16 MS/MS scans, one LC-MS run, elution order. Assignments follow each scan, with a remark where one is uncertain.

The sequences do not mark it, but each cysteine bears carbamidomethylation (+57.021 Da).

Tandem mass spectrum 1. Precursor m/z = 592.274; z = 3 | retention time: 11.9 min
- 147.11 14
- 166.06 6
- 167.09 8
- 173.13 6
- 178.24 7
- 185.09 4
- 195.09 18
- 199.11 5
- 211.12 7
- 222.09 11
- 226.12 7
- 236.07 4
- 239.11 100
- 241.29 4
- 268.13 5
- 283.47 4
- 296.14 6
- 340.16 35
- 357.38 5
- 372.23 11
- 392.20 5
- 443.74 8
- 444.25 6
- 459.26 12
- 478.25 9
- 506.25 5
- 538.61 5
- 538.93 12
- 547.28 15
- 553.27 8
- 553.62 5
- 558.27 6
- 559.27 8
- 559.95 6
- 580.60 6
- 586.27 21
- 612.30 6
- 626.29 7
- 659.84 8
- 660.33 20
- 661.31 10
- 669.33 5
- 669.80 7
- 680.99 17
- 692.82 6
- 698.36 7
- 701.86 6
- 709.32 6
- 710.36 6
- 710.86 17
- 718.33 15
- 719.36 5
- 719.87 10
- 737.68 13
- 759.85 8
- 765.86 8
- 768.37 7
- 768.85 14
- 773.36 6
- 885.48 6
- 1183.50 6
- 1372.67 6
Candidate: THTPS(ph)PTSPKSN(deam)SPQK [85%]
Cleavages seen: 8 of 15
Observed mass: 1773.800 Da
Identified fragments:
147.11,y1
372.23,y3
459.26,y4
661.31,y6
443.74,y8^2+
669.80,y12^2+
718.33,y13^2+
768.85,y14^2+
239.11,b2
340.16,b3
478.25,y9-H2O^2+
669.33,y13-H3PO4^2+
709.32,y13-H2O^2+
719.87,y14-H3PO4^2+
759.85,y14-H2O^2+
1183.50,b11-H2O
765.86,b15-H3PO4^2+
211.12,a2
586.27,precursor-H2O^3+
185.09,int. SP
199.11,int. TP
226.12,int. PQ

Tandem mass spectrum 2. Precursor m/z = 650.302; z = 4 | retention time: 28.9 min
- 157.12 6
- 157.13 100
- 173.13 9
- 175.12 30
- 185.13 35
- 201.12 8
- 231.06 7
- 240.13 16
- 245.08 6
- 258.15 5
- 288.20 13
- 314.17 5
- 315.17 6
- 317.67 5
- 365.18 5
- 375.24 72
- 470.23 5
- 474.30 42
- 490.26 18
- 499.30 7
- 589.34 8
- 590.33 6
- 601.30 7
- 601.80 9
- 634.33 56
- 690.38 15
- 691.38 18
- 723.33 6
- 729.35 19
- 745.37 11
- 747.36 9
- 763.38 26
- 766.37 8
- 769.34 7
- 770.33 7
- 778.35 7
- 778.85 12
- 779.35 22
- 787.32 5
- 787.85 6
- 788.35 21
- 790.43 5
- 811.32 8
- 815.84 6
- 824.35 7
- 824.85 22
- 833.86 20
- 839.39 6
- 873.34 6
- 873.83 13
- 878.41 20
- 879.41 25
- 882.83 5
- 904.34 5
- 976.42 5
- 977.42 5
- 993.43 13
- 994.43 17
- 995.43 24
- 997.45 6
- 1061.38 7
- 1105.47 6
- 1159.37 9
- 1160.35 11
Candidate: SHSYVRAIEKGCSQDDECVSLR as its M+2 isotope [80%]; SHSYVRAIEKGCSQ(deam)DDECVSLR as its M+1 isotope [10%]
Observed mass: 2597.179 Da (M+2 peak)
Identified fragments (top candidate):
175.12,y1
288.20,y2
375.24,y3
474.30,y4
634.33,y5
317.67,y5^2+
763.38,y6
878.41,y7
993.43,y8
770.33,b20^3+
745.37,y6-H2O
729.35,b13-H2O^2+
314.17,int. AIE
315.17,int. EKG
879.41,y7 13C
994.43,y8 13C
995.43,y8 13C2

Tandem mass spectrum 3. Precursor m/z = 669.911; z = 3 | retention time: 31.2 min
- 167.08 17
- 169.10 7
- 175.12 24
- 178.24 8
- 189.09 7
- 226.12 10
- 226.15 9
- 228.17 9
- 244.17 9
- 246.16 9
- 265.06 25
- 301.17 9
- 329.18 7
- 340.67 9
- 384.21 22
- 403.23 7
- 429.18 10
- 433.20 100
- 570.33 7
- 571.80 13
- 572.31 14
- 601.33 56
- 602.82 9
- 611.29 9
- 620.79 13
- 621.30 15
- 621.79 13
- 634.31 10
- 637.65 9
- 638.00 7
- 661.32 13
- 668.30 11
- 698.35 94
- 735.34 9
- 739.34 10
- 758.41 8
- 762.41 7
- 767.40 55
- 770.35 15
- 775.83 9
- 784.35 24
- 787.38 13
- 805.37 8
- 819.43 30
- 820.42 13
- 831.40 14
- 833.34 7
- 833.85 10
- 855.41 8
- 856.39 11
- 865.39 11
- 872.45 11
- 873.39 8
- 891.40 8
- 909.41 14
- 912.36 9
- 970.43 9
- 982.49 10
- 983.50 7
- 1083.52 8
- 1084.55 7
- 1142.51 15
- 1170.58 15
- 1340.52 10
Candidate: TSS(ph)KES(ph)S(ph)PVPS(ph)PTLDR [55%]; TS(ph)SKES(ph)S(ph)PVPS(ph)PTLDR [5%]
Observed mass: 2006.711 Da
Identified fragments (top candidate):
175.12,y1
403.23,y3
601.33,y5
301.17,y5^2+
433.20,y7^2+
189.09,b2
767.40,y7-H3PO4
384.21,y7-H3PO4^2+

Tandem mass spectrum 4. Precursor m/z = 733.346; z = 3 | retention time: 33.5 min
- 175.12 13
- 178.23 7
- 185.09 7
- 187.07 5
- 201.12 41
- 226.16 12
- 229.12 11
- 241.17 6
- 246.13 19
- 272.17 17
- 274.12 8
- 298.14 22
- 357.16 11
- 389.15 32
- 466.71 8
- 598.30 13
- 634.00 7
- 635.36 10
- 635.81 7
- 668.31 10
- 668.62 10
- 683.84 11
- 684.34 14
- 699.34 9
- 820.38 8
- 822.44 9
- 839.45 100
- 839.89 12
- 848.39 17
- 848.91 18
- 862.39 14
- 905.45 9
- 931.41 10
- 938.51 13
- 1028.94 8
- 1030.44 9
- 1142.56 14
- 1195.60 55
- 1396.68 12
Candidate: DICIGNQSN(deam)PCVPNNKNPR [35%]; DICIGNQSNPCVPNNKNPR as its M+1 isotope [30%]; DICIGN(deam)QSNPCVPNNKNPR [25%]
Observed mass: 2197.016 Da
Identified fragments (top candidate):
175.12,y1
272.17,y2
839.45,y7
938.51,y8
1195.60,y10
598.30,y10^2+
699.34,y12^2+
820.38,y14^2+
848.91,y15^2+
229.12,b2
389.15,b3
822.44,y7-NH3
839.89,y15-H2O^2+
201.12,a2
246.13,int. IC-CO
274.12,int. IC
357.16,int. PCV

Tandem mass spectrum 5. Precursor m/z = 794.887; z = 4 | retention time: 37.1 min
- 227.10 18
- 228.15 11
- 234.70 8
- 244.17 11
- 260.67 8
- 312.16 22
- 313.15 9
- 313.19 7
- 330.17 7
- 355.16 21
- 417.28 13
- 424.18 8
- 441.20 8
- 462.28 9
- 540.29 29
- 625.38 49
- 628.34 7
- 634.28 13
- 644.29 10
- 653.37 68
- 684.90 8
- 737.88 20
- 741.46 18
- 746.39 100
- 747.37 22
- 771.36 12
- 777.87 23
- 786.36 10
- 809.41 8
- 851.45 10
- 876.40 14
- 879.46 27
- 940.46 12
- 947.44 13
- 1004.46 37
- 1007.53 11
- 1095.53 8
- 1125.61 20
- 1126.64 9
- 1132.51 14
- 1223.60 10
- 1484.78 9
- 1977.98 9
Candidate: ARPSQLPEQSSSAQQN(deam)GSVS(ph)DISPVQAAKK [40%]; ARPSQLPEQSSSAQQNGSVSDIS(ph)PVQAAKK as its M+1 isotope [40%]
Observed mass: 3175.519 Da
Identified fragments (top candidate):
417.28,y4
741.46,y7
1223.60,y11
228.15,b2
540.29,b5
653.37,b6
879.46,b8
1007.53,b9
462.28,y9-H2O^2+
625.38,a6
313.15,int. PSQ
355.16,int. PEQ

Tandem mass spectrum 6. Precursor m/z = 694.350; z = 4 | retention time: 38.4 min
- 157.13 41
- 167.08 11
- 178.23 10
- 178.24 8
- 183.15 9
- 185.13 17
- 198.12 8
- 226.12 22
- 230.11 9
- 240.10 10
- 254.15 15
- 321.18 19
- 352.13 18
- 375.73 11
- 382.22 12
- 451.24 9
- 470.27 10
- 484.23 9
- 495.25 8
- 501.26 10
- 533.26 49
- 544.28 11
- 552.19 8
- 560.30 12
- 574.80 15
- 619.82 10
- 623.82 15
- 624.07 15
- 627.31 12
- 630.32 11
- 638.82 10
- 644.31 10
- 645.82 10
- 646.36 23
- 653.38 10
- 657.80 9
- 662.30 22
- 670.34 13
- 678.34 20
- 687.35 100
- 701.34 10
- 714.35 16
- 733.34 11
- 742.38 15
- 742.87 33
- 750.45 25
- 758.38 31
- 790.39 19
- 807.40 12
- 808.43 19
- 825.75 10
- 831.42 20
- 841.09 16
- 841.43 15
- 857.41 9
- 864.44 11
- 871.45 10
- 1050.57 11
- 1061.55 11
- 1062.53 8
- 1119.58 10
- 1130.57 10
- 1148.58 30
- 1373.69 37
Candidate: ALS(ph)PQRPLTTQQPQSGTLKEPDSSK [95%]
Cleavages seen: 12 of 24
Observed mass: 2773.371 Da
Identified fragments:
321.18,y3
533.26,y5
662.30,y6
790.39,y7
1061.55,y10
1148.58,y11
574.80,y11^2+
638.82,y12^2+
1373.69,y13
687.35,y13^2+
501.26,y14^3+
808.43,y22^3+
185.13,b2
352.13,b3
733.34,b6
701.34,b12^2+
1130.57,y11-H2O
630.32,y12-NH3^2+
678.34,y13-H2O^2+
742.38,y14-H2O^2+
742.87,y14-NH3^2+
254.15,b3-H3PO4
157.13,a2
198.12,int. PQ-CO
226.12,int. PQ
230.11,int. TQ
382.22,int. PQR

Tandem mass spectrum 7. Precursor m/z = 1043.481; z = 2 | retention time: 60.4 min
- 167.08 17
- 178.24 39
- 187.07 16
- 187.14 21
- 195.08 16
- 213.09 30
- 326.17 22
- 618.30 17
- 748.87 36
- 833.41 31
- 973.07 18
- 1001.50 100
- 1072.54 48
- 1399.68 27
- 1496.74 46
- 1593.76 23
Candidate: PDLPS(ph)PPTEAPAPASNTSTR [90%]
Cleavages seen: 7 of 19
Observed mass: 2084.947 Da
Identified fragments:
833.41,y8
1001.50,y10
1072.54,y11
1399.68,y14
1496.74,y15
748.87,y15^2+
213.09,b2
326.17,b3
195.08,b2-H2O

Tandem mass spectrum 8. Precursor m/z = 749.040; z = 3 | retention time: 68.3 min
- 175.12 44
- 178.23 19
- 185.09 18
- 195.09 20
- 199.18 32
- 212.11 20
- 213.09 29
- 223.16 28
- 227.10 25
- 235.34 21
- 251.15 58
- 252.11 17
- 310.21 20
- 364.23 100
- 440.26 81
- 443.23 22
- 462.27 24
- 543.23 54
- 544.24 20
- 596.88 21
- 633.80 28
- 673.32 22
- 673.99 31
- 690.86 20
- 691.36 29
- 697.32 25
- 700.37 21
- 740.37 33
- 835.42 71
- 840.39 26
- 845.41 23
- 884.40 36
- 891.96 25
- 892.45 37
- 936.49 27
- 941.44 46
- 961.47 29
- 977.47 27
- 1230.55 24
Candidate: LIHLSMAPDASFPTRS(ph)PPAR as its M+1 isotope [70%]; LIHLSMAPDAS(ph)FPTRSPPAR as its M+1 isotope [20%]
Observed mass: 2244.098 Da (M+1 peak)
Identified fragments (top candidate):
175.12,y1
440.26,y4
961.47,y8
633.80,y11^2+
884.40,y16^2+
673.32,y18^3+
364.23,b3
690.86,b13^2+
835.42,y16-H3PO4^2+
891.96,y17-H3PO4^2+
199.18,a2
892.45,y17-H3PO4^2+ 13C

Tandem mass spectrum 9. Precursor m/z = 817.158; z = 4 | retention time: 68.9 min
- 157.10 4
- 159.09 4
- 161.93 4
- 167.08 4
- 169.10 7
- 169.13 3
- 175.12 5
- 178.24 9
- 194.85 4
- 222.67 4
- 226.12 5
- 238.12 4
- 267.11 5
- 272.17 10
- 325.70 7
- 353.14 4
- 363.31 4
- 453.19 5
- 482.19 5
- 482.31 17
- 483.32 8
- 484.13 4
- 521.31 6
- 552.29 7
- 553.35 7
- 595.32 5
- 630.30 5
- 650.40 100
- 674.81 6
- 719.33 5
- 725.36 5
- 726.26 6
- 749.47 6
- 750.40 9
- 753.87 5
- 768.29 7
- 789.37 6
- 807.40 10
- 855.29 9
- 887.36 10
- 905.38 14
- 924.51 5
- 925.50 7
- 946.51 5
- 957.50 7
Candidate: KPKKTSFDQDSDVDIFPSDFTSEPPALPR as its M+1 isotope [55%]
Observed mass: 3264.603 Da (M+1 peak)
Identified fragments:
175.12,y1
272.17,y2
553.35,y5
650.40,y6
325.70,y6^2+

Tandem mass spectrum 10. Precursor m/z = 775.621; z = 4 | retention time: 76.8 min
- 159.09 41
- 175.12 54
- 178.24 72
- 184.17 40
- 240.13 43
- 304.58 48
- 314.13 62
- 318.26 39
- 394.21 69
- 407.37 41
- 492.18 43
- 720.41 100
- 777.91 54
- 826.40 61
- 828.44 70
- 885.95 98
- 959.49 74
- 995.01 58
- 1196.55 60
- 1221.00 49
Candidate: S(ph)LQTLPTDSSAFDTDTFCPPRPKPLAR as its M+1 isotope [65%]; SLQT(ph)LPTDSSAFDTDTFCPPRPKPLAR as its M+1 isotope [15%]
Observed mass: 3098.455 Da (M+1 peak)
Identified fragments (top candidate):
175.12,y1
720.41,y12^2+
777.91,y13^2+
828.44,y14^2+
885.95,y15^2+
959.49,y16^2+
995.01,y17^2+
492.18,b4-H2O
314.13,int. PTD

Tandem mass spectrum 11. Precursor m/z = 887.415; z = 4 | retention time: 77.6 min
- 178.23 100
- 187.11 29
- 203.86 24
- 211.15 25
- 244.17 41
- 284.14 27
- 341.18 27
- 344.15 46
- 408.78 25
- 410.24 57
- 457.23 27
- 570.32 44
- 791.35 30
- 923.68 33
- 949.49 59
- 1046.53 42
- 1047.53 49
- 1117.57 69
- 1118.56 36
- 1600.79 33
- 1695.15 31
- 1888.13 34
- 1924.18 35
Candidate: DDILIIHEPAPLPGPVKDHTT(ph)PSENGDVPS(ph)PK as its M+1 isotope [55%]; DDILIIHEPAPLPGPVKDHT(ph)TPSENGDVPS(ph)PK as its M+1 isotope [15%]; DDILIIHEPAPLPGPVKDHTTPS(ph)ENGDVPS(ph)PK as its M+1 isotope [15%]
Observed mass: 3545.631 Da (M+1 peak)
Identified fragments (top candidate):
244.17,y2
344.15,b3
457.23,b4
570.32,b5
949.49,b8
1117.57,b10
410.24,y4-H3PO4
341.18,y7-H3PO4^2+
211.15,int. PL

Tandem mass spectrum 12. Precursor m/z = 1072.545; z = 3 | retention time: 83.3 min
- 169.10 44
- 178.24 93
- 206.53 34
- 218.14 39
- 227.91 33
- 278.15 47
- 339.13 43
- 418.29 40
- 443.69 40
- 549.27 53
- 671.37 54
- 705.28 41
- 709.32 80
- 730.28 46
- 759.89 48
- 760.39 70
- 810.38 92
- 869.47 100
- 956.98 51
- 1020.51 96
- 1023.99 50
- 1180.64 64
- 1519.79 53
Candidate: GDLSQHATPLPTPAVLPGDS(ph)PITPTPEQIGK as its M+1 isotope [50%]; GDLSQHATPLPT(ph)PAVLPGDSPITPTPEQIGK as its M+1 isotope [5%]
Observed mass: 3214.613 Da (M+1 peak)
Identified fragments (top candidate):
671.37,y6
869.47,y8
1180.64,y11
709.32,b7
810.38,b8
1020.51,b10
759.89,y15-H3PO4^2+
169.10,int. PA
760.39,y15-H3PO4^2+ 13C

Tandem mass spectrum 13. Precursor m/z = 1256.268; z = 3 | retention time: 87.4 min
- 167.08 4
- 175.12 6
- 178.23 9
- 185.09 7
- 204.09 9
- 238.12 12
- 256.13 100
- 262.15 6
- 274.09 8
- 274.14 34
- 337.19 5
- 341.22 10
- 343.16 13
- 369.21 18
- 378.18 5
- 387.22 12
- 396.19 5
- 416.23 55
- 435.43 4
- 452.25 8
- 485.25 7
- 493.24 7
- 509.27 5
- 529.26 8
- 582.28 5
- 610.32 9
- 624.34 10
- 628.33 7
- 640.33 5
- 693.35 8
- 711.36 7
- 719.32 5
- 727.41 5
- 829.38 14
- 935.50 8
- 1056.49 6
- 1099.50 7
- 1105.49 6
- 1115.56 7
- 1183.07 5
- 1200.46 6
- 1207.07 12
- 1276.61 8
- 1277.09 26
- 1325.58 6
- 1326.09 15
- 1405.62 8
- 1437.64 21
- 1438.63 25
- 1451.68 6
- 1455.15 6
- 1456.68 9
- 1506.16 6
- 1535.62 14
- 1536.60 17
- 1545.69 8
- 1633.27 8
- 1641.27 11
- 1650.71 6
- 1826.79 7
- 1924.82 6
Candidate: SSVLPSALTTSAPSSAVSVVSSVDPTHASDTGGES(ph)PGSR as its M+2 isotope [90%]
Cleavages seen: 9 of 38
Observed mass: 3765.782 Da (M+2 peak)
Identified fragments:
175.12,y1
262.15,y2
416.23,y4
1200.46,y12
1535.62,y15
1325.58,y27^2+
1455.15,y30^2+
274.14,b3
387.22,b4
485.25,y5-H3PO4
829.38,y9-H3PO4
1437.64,y15-H3PO4
719.32,y15-H3PO4^2+
1276.61,y27-H3PO4^2+
1456.68,y31-H3PO4^2+
256.13,b3-H2O
369.21,b4-H2O
624.34,b7-H2O
167.08,int. PS-H2O
185.09,int. PS
343.16,int. SAPS
529.26,int. PSSAVS
1326.09,y27^2+ 13C
1438.63,y15-H3PO4 13C

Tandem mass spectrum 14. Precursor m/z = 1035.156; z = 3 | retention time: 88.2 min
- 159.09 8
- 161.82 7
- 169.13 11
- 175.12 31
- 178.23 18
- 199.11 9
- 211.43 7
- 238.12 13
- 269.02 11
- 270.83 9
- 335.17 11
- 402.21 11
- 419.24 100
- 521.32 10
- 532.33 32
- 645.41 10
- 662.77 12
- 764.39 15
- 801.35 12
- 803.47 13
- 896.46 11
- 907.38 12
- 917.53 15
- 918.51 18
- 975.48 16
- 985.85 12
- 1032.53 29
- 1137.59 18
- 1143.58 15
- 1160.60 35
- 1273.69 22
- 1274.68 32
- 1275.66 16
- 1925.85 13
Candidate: PGPTQTLS(ph)PNGENNNDIIQDNGTIIPFR as its M+1 isotope [55%]; PGPTQT(ph)LSPNGENNNDIIQDNGTIIPFR as its M+1 isotope [10%]; PGPT(ph)QTLSPNGENNNDIIQDNGTIIPFR as its M+1 isotope [10%]
Observed mass: 3102.446 Da (M+1 peak)
Identified fragments (top candidate):
175.12,y1
419.24,y3
532.33,y4
645.41,y5
803.47,y7
917.53,y8
1032.53,y9
1160.60,y10
1273.69,y11
402.21,y3-NH3
1143.58,y10-NH3
335.17,b4-H2O
764.39,b8-H3PO4
975.48,b10-H3PO4
1925.85,b18-NH3
199.11,int. PT

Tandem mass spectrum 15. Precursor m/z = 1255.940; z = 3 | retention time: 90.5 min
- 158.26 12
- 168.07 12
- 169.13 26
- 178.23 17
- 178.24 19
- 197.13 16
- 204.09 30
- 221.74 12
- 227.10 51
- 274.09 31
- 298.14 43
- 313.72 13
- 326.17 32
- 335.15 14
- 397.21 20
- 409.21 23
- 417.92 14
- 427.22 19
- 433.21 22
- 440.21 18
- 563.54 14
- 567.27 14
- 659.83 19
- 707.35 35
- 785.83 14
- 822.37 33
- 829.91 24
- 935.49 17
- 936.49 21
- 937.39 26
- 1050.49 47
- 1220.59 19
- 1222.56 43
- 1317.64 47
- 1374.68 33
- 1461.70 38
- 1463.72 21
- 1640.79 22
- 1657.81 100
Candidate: LAS(ph)PSGSTSSGLEVVAPEVTSAPVSGPGILDDSATICR as its M+1 isotope [35%]; LASPS(ph)GSTSSGLEVVAPEVTSAPVSGPGILDDSATICR as its M+1 isotope [10%]; LASPSGS(ph)TSSGLEVVAPEVTSAPVSGPGILDDSATICR as its M+1 isotope [10%]; LASPSGSTS(ph)SGLEVVAPEVTSAPVSGPGILDDSATICR as its M+1 isotope [10%]
Observed mass: 3764.798 Da (M+1 peak)
Identified fragments (top candidate):
335.15,y2
707.35,y6
822.37,y7
937.39,y8
1050.49,y9
1220.59,y11
1317.64,y12
1374.68,y13
1461.70,y14
1657.81,y16
1640.79,y16-NH3
227.10,int. PE
298.14,int. APE
326.17,int. PEV
427.22,int. PEVT

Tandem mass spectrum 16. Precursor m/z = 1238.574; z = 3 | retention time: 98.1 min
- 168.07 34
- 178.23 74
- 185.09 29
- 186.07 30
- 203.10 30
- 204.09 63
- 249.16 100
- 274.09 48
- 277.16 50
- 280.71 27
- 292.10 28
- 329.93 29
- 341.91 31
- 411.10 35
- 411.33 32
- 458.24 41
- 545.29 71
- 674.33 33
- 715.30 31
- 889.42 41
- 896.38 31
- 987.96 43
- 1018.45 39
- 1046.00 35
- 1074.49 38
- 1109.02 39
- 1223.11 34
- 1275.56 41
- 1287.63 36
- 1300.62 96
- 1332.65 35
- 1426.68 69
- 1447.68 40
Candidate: LYTTDQSTFDILQDLEFSAGS(ph)PGKETNESPWR as its M+1 isotope [85%]
Cleavages seen: 7 of 31
Observed mass: 3712.700 Da (M+1 peak)
Identified fragments:
458.24,y3
545.29,y4
674.33,y5
889.42,y7
1018.45,y8
1300.62,y11
277.16,b2
1426.68,y13-H3PO4
1109.02,y20-H3PO4^2+
249.16,a2
185.09,int. SP
203.10,int. TT

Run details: The analysed material came from Mus musculus. Sample details: strain: C57; material: sensorimotor cortex homogenate; treatment: alpha-synuclein preformed fibrils; time: 3 months post-injection; extract: phosphopeptide enrichment (PolyMAC). Cleaved with trypsin. Precursors were fragmented using HCD; instrument: Orbitrap Fusion Lumos.